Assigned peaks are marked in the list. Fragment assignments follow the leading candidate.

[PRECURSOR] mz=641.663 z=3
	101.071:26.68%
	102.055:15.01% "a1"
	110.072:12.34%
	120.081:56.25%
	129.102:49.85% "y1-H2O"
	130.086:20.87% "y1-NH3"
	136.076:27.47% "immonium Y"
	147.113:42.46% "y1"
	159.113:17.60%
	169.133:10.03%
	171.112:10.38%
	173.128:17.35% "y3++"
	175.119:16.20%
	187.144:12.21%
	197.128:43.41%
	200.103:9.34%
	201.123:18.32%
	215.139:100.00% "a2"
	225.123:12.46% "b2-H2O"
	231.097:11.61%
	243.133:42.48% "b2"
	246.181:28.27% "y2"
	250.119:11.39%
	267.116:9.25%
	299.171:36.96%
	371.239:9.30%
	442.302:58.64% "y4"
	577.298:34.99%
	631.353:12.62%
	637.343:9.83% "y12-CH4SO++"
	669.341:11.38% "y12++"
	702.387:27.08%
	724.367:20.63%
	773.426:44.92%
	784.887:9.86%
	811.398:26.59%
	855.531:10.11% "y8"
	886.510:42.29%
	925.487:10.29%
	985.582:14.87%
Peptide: ELLTEM[Oxidation]GYDGDKIPVVK - very likely
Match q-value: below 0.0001
Precursor neutral mass: 1921.967 Da

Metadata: This sample is of Drosophila melanogaster origin. For digestion, trypsin was used. Fragmentation: HCD; instrument: Q Exactive.